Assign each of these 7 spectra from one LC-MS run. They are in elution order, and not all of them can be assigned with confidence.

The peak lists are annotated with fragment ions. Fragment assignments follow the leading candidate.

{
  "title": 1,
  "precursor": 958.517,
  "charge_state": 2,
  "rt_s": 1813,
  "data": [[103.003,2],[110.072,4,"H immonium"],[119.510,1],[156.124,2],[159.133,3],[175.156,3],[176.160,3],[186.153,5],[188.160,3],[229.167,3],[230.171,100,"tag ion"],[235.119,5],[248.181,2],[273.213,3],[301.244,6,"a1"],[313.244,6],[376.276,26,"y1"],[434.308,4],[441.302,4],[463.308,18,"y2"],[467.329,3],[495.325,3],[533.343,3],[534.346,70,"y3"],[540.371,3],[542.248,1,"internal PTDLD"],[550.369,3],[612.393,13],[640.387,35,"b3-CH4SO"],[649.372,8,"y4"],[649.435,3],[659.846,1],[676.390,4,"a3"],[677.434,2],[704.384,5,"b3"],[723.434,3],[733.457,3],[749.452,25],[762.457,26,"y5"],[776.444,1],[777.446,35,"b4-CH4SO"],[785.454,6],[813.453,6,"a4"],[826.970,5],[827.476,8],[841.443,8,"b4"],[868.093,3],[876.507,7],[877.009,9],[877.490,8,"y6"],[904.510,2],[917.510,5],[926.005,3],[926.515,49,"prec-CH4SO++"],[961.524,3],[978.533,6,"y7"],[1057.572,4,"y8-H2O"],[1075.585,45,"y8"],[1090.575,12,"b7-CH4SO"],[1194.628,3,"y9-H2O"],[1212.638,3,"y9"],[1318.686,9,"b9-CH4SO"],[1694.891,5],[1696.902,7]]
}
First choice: (+229.16)-VM(+15.99)K(+100.02)HPTDLDASK(+229.16)
Probability: 90%
Could also be: none close
Modified residues: a TMT 6/10/11-plex tag on the N-terminus, oxidation on M2, succinylation on K3 and a TMT 6/10/11-plex tag on K12
Share of listed intensity explained: 73%
Neutral mass: 1915.019 Da
Order not fixed by the main ion series: V1-K3

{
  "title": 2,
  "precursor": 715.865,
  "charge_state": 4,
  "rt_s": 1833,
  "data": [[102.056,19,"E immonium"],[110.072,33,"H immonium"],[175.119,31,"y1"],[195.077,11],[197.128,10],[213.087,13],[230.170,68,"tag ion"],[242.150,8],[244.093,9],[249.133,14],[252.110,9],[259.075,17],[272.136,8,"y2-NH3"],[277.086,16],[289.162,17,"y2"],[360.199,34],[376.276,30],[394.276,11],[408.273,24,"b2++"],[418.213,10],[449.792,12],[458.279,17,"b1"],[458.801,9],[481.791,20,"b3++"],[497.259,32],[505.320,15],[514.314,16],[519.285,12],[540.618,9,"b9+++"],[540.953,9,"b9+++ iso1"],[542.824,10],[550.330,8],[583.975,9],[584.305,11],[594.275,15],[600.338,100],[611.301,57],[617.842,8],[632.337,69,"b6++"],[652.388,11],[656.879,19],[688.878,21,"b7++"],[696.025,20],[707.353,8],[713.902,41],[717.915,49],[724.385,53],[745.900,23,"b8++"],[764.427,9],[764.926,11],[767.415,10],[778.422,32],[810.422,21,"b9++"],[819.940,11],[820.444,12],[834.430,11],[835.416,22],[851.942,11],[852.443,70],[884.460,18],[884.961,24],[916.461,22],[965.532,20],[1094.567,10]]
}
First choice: (+229.16)-K(+100.02)K(+229.16)M(+15.99)EGDLNEMEIQLNHSNR
Probability: 90%
Could also be: none close
Modified residues: a TMT 6/10/11-plex tag on the N-terminus, succinylation on K1, a TMT 6/10/11-plex tag on K2 and oxidation on M3
Share of listed intensity explained: 28%
Neutral mass: 2859.431 Da
Order not fixed by the main ion series: E4-D6, M10-S17

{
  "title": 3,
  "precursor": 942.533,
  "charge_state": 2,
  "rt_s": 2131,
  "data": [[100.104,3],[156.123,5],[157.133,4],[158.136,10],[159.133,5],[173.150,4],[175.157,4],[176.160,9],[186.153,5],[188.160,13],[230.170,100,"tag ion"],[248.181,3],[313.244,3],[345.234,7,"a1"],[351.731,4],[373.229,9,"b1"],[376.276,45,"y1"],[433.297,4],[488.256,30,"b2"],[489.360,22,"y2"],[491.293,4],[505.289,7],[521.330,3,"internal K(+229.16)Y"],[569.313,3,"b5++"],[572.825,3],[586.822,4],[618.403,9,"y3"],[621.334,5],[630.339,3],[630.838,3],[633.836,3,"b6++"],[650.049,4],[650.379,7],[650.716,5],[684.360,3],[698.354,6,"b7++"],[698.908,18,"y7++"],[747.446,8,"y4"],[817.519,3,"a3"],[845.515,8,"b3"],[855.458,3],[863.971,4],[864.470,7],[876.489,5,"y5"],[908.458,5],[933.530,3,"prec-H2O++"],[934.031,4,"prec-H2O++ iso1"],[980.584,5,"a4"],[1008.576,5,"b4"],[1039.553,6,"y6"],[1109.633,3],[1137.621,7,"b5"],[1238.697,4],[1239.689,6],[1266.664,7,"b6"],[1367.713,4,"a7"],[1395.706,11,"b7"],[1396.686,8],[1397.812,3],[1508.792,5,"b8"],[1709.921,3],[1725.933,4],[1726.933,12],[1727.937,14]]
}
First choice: (+229.16)-E(+14.02)DK(+229.16)YEEEIK(+229.16)
Probability: 90%
Could also be: none close
Modified residues: a TMT 6/10/11-plex tag on the N-terminus, methylation on E1, a TMT 6/10/11-plex tag on K3 and a TMT 6/10/11-plex tag on K9
Share of listed intensity explained: 63%
Neutral mass: 1883.051 Da
Order not fixed by the main ion series: none

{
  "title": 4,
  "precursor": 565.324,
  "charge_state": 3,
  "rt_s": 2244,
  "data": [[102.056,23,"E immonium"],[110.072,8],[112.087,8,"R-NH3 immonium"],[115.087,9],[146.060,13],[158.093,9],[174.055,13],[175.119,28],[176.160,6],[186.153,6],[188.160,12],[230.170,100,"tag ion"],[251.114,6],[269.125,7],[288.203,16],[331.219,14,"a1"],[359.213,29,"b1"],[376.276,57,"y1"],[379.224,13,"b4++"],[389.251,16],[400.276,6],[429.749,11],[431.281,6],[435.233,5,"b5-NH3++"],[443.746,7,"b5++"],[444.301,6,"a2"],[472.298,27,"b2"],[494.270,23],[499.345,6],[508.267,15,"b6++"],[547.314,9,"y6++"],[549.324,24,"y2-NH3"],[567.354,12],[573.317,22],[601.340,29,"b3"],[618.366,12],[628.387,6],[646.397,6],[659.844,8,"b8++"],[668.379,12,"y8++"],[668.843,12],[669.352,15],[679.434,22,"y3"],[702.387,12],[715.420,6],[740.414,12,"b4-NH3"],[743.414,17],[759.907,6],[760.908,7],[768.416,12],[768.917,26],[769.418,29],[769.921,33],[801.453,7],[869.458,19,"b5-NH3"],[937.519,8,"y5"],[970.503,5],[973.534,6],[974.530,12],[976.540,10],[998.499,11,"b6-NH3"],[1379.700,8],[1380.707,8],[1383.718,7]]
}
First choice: (+229.16)-ELEREELW(+3.99)K(+229.16)
Probability: 90%
Could also be: none close
Modified residues: a TMT 6/10/11-plex tag on the N-terminus, oxidation to kynurenine on W8 and a TMT 6/10/11-plex tag on K9
Share of listed intensity explained: 48%
Neutral mass: 1692.950 Da
Order not fixed by the main ion series: L7-W8

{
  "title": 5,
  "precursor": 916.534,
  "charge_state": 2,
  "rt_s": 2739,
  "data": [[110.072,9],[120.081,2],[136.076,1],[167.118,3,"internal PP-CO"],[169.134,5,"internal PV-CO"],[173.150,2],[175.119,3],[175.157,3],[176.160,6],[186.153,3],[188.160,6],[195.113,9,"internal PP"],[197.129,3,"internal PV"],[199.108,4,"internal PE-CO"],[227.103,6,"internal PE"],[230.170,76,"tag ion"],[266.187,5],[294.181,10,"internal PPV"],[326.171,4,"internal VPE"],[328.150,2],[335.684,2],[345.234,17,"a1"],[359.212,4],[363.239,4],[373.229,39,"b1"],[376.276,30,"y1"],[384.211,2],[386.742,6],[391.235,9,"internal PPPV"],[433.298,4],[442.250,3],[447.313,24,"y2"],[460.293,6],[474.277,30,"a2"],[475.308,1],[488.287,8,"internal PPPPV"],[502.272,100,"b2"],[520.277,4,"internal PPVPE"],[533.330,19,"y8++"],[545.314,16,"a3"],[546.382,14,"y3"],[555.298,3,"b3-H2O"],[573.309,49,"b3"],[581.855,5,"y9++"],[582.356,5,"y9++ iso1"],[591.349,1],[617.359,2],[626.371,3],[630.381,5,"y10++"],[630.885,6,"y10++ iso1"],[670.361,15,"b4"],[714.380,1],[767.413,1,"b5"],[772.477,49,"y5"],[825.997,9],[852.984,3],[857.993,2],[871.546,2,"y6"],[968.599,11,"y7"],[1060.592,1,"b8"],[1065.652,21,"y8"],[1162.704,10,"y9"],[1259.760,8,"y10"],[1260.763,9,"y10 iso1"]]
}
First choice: (+229.16)-E(+14.02)EAPPPPVPEVAK(+229.16)
Probability: 70%
Could also be: (+229.16)-EE(+14.02)APPPPVPEVAK(+229.16) 20%
The doubt is over which residue is modified.
Neutral mass: 1831.053 Da

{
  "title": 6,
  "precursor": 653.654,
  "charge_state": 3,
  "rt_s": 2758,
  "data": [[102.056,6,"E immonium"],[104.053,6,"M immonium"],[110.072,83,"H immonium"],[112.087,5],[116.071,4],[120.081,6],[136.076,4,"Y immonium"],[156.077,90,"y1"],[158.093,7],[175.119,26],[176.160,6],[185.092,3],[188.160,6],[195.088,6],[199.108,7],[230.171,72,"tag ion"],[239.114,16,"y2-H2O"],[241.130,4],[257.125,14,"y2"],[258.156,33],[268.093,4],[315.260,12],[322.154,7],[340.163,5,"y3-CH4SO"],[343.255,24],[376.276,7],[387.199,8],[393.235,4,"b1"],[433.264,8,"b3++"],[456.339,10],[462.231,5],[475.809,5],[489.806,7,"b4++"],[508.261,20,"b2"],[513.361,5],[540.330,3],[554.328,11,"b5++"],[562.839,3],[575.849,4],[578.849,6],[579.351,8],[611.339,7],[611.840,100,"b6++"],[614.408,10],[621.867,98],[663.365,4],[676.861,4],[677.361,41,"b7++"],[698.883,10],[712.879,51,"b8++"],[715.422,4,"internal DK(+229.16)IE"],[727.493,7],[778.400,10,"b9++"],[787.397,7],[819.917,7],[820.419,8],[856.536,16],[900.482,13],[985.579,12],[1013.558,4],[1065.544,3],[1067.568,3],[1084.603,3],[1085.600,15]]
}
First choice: (+229.16)-YDK(+229.16)IEDMAMM(+15.99)TH
Probability: 80%
Could also be: (+229.16)-YDK(+229.16)IEDMAM(+15.99)MTH 15%
The doubt is over which residue is modified.
Neutral mass: 1957.940 Da

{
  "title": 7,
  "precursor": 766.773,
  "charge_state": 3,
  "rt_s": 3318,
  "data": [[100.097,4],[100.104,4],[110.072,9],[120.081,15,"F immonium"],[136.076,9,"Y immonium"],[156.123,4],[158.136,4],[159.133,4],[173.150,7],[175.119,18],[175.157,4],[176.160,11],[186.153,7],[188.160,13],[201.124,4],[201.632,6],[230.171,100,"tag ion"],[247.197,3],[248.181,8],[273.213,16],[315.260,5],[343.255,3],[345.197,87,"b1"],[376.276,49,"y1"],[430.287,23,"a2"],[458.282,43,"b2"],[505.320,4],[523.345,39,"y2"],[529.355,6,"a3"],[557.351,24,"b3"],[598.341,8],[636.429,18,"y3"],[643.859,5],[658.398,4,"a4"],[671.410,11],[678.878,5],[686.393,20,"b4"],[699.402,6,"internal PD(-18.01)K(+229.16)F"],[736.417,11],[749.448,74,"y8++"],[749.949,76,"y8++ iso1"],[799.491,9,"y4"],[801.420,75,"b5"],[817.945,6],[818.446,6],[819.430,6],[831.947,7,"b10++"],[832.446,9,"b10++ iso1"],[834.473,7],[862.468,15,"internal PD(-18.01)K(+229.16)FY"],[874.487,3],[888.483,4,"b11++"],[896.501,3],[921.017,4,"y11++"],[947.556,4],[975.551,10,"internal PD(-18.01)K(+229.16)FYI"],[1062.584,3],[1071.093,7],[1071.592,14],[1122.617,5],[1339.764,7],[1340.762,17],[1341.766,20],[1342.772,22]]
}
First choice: (+229.16)-DIVEDPD(-18.01)K(+229.16)FYIFK(+229.16)
Probability: 85%
Could also be: none close
Modified residues: a TMT 6/10/11-plex tag on the N-terminus, dehydration on D7, a TMT 6/10/11-plex tag on K8 and a TMT 6/10/11-plex tag on K13
Share of listed intensity explained: 70%
Neutral mass: 2297.297 Da
Order not fixed by the main ion series: P6-F9

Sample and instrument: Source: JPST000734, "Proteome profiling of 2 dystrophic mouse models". Taxon: Mus musculus. Sample conditions: strain: C57BL/6 background; material: tibialis anterior muscle; health: mixed: healthy and Duchenne muscular dystrophy models; time: 16 weeks of age; multiplexed genotypes: wild type, mdx, mdx52 (3 mice each); fraction: IEF fraction 47. Peptides were generated by digestion with trypsin. The instrument in this experiment was Q Exactive; ions were fragmented by HCD.